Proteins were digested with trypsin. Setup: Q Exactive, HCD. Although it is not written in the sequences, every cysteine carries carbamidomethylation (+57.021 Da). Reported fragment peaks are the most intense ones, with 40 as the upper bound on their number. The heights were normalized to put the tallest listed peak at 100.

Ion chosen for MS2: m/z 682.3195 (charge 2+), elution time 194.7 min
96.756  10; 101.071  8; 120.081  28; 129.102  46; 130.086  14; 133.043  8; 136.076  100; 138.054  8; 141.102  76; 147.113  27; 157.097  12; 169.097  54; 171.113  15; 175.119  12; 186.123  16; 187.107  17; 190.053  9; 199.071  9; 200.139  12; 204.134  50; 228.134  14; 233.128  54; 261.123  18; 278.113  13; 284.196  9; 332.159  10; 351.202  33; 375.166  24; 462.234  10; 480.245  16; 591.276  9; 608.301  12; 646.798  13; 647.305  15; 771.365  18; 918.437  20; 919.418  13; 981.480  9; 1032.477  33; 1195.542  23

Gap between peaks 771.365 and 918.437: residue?
The spacing of 147.072 matches phenylalanine (F), whose residue mass is 147.068.

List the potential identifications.
APYNFYQEFGK
Conf.: confident
Not ruled out: none close

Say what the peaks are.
[(147.11, "y1+"), (204.13, "y2+"), (351.20, "y3+"), (480.25, "y4+"), (608.30, "y5+"), (771.37, "y6+"), (918.44, "y7+"), (1032.48, "y8+"), (1195.54, "y9+"), (646.80, "y10++"), (169.10, "b2+"), (332.16, "b3+"), (129.10, "y1-H2O+"), (130.09, "y1-NH3+"), (186.12, "y2-H2O+"), (187.11, "y2-NH3+"), (462.23, "y4-H2O+"), (591.28, "y5-NH3+"), (141.10, "a2+"), (233.13, "int PY-CO"), (261.12, "int PY"), (278.11, "int YN"), (375.17, "int PYN"), (101.07, "Q immonium"), (120.08, "F immonium"), (136.08, "Y immonium"), (647.31, "y10++ iso1")]

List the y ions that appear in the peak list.
y1, y2, y3, y4, y5, y6, y7, y8, y9 and y10.

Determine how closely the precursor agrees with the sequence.
With a calculated m/z of 682.3195, the error comes to 0.0 ppm.